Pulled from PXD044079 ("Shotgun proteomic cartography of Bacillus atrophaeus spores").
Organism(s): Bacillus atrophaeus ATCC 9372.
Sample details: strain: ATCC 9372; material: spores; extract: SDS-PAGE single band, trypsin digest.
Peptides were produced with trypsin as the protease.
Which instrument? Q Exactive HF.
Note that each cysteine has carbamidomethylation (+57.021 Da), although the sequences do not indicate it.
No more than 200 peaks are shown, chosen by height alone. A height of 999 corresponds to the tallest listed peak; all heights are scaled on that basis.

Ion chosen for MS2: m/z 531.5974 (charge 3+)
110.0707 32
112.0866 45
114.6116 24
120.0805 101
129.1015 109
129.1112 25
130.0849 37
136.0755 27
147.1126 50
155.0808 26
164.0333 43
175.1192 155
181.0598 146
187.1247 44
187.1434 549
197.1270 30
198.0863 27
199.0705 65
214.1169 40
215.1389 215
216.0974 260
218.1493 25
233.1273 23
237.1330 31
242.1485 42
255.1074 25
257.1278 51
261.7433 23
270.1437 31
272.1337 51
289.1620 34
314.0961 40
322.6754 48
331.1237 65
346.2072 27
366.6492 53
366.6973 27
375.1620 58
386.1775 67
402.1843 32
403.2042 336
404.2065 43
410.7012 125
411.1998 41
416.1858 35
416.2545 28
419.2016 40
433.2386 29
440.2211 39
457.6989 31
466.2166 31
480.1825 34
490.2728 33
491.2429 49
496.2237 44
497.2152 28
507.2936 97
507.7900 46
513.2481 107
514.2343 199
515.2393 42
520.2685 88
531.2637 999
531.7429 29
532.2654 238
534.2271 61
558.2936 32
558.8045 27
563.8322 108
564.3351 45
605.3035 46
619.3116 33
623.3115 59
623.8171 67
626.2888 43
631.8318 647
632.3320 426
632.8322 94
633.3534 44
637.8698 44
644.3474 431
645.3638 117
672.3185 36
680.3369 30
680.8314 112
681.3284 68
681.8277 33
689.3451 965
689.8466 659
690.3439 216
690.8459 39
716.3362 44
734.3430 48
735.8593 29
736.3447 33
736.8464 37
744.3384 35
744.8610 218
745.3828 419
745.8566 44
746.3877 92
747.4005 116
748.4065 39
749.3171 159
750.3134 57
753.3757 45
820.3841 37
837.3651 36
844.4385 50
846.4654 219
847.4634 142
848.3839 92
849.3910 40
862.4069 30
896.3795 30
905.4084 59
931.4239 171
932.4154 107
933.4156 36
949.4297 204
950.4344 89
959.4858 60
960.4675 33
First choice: SQDFRDVTIQNNR (0.99)
Modified residues: none
Elemental formula: C65H105N23O24
Matched intensity: 59%
Bond coverage: 11 of 12
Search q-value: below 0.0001
Residues whose order the peaks leave open: I9-Q10
Peak identities: 175.12 is y1, 289.16 is y2, 403.20 is y3, 644.35 is y5, 322.68 is y5²⁺, 745.38 is y6, 959.49 is y8, 558.29 is y9²⁺, 631.83 is y10²⁺, 689.35 is y11²⁺, 753.38 is y12²⁺, 216.10 is b2, 331.12 is b3, 749.32 is b6, 375.16 is b6²⁺, 848.38 is b7, 949.43 is b8, 272.13 is y2-NH3, 386.18 is y3-NH3, 513.25 is y4-H2O, 514.23 is y4-NH3, 623.31 is y10-NH3²⁺, 680.34 is y11-H2O²⁺, 680.83 is y11-NH3²⁺, 744.86 is y12-NH3²⁺, 198.09 is b2-H2O, 199.07 is b2-NH3, 314.10 is b3-NH3, 366.65 is b6-NH3²⁺, 416.19 is b7-NH3²⁺, 931.42 is b8-H2O, 932.42 is b8-NH3, 466.22 is b8-H2O²⁺, 242.15 is int. IQ, 419.20 is int. DFR, 534.23 is int. DFRD, 112.09 is imm(R-NH3), 120.08 is imm(F), 404.21 is y3 iso1, 515.24 is y4-NH3 iso1, 623.82 is y10-NH3²⁺ iso1, 632.33 is y10²⁺ iso1, 632.83 is y10²⁺ iso2, 681.33 is y11-NH3²⁺ iso1, 681.83 is y11-NH3²⁺ iso2, 689.85 is y11²⁺ iso1, 690.34 is y11²⁺ iso2, 690.85 is y11²⁺ iso3, 746.39 is y6 iso1, 849.39 is b7 iso1, 933.42 is b8-NH3 iso1, 950.43 is b8 iso1
Looks chimeric with: TIVNISSGAAK, charge 2, m/z 530.80; its peaks: 147.11 is y1, 215.14 is b2, 218.15 is y2, 346.21 is y4, 433.24 is y5, 520.27 is y6, 633.35 is y7, 747.40 is y8, 846.47 is y9